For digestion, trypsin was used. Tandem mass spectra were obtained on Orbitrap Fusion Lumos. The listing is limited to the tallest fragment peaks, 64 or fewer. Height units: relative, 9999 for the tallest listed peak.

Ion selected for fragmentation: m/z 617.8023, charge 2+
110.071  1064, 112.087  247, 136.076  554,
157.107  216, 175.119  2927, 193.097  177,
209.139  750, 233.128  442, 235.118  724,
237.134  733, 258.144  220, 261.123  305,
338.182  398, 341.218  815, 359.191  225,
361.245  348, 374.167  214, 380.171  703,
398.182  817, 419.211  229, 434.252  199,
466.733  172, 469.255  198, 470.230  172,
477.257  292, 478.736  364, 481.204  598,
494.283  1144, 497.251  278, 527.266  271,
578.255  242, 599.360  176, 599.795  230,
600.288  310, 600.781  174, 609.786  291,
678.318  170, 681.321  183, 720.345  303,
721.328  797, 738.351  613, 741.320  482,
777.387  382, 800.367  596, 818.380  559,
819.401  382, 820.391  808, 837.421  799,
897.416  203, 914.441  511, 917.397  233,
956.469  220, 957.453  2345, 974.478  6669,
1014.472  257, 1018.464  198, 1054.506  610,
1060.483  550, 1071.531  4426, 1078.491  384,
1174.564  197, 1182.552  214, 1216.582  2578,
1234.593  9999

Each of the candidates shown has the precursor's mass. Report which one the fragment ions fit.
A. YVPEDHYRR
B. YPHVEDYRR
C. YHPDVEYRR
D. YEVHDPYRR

B: YPHVEDYRR.

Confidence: 95%
Assignments:
110.071,Imm-H
112.087,Imm-R-NH3
136.076,Imm-Y
157.107,y1-H2O
175.119,y1
209.139,internal HV-CO
233.128,a2
235.118,internal PH
237.134,internal HV
261.123,b2
380.171,b3-H2O
398.182,b3
419.211,y6²⁺
469.255,a4
477.257,y3-NH3
478.736,y7-H2O²⁺
481.204,internal HVED
494.283,y3
497.251,b4
527.266,y8-H2O²⁺
578.255,internal PHVED
720.345,y5-H2O
721.328,y5-NH3
738.351,y5
741.320,b6
820.391,y6-NH3
837.421,y6
956.469,y7-H2O
957.453,y7-NH3
974.478,y7
1054.506,y8-NH3
1060.483,b8
1071.531,y8
1234.593,precursor